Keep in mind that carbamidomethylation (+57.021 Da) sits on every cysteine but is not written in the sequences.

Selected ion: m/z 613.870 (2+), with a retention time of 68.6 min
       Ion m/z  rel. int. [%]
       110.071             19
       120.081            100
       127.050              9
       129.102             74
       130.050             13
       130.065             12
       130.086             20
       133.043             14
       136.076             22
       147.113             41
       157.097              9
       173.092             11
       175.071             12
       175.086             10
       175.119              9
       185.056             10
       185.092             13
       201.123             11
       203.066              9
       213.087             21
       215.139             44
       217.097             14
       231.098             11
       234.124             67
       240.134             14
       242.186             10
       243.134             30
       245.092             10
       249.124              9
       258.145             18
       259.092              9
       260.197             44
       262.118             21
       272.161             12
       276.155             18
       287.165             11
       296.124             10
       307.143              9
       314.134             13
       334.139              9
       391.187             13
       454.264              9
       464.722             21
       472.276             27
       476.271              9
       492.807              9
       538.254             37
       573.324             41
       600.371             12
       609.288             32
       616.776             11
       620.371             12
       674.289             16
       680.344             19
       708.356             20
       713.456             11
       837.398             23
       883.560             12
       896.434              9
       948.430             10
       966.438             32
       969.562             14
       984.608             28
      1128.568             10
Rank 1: IETGLLKPDLK, 99%
Formula: C56H99N13O17 | Backbone bonds with an ion: 7 of 10 | Protein: Electrogenic sodium bicarbonate cotransporter 1 (SLC4A4, Q9GL77) | Protein's organism: Bos taurus | Cleavage: one end was not made by the enzyme | Order not fixed by the main ion series: I1-E2, G4-L5, P8-D9
Assignments:
147.11: y(1)
260.20: y(2)
472.28: y(4)
600.37: y(5)
713.46: y(6)
883.56: y(8)
984.61: y(9)
492.81: y(9) 2+
243.13: b(2)
129.10: y(1)-H2O
130.09: y(1)-NH3
242.19: y(2)-H2O
454.26: y(4)-H2O
215.14: a(2)
272.16: internal TGL

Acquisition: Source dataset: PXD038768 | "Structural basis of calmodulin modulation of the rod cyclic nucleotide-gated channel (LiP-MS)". The analysed material came from Bos taurus. Sample details: material: rod outer segment membranes. enzyme=trypsin. Fragmentation was carried out by HCD, with Orbitrap Exploris 480 as the instrument.